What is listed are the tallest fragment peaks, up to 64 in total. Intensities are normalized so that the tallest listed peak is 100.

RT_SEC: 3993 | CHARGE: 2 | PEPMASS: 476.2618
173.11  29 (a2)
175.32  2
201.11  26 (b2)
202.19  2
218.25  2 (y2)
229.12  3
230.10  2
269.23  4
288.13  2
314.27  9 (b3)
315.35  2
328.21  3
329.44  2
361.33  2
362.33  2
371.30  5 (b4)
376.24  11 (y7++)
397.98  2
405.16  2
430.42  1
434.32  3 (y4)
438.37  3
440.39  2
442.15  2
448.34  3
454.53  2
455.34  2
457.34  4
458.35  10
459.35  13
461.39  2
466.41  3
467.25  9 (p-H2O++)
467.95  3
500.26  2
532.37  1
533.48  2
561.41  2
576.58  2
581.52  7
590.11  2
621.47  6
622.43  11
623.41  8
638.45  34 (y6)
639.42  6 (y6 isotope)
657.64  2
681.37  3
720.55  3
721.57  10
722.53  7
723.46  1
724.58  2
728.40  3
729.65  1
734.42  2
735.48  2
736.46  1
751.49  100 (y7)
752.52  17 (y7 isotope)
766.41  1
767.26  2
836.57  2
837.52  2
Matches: {"SILGFTDAK": "99%"}
Explained intensity: 60%; Cleavages seen: 5 of 8; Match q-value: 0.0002; Protein match: Iron ABC transporter, periplasmic iron-binding protein (MXAN_0770, Q1DE87); Protein positions: 139-147; Observed mass: 950.509 Da

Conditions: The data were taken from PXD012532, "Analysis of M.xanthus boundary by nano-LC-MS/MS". The sample was taken from Myxococcus xanthus DK 1622. Sample details: strain: DK1622; material: colony cells from interaction zone; medium: CTT agar (1.5%); pairing: wild type with wild type (non-boundary); genotype: wild type. For digestion, trypsin was used. Fragment spectra were generated by CID and measured on LTQ Orbitrap Velos. Fragment m/z values are accurate only to about 0.5.